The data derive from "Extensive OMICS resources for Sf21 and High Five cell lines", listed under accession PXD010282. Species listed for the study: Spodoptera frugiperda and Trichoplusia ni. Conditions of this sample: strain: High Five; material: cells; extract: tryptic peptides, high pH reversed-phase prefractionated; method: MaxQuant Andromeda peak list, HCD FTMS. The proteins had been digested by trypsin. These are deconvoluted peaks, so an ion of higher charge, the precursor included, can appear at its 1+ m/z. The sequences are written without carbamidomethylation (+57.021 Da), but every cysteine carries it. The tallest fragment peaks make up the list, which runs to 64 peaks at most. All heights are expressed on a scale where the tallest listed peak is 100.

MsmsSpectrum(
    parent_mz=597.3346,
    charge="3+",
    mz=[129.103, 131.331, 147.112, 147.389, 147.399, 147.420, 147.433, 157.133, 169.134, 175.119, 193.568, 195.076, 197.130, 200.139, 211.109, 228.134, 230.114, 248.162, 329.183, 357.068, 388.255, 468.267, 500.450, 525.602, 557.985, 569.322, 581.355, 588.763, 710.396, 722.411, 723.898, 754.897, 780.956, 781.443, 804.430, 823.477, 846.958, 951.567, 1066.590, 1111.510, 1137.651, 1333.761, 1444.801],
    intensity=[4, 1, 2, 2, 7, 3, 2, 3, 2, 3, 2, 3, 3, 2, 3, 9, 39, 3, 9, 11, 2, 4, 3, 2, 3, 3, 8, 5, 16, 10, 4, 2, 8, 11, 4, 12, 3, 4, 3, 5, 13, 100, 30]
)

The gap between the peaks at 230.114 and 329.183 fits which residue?
The separation is 99.069, consistent with valine (V) at residue mass 99.068.

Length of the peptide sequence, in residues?
16 residues.

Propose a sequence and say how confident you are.
TQVQPVADKIELGHVR
Confidence: 0.99

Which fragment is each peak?
| m/z | ion |
|---|---|
| 169.134 | int. PV-CO |
| 175.119 | y1 |
| 197.130 | int. PV |
| 200.139 | int. QV-CO |
| 228.134 | int. QV |
| 230.114 | b2 |
| 329.183 | b3 |
| 468.267 | y4 |
| 569.322 | y10++ |
| 581.355 | y5 |
| 710.396 | y6 |
| 722.411 | y13-H2O++ |
| 780.956 | y14++ |
| 823.477 | y7 |
| 951.567 | y8 |
| 1066.590 | y9 |
| 1137.651 | y10 |
| 1333.761 | y12 |
| 1444.801 | y13-NH3 |

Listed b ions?
b2 and b3.

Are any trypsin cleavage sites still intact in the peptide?
1, on the C-terminal side of K9.

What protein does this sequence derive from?
RAD50-interacting protein 1 (LOC113491991, A0A7E5V9T0, Trichoplusia ni), residues 289 to 304.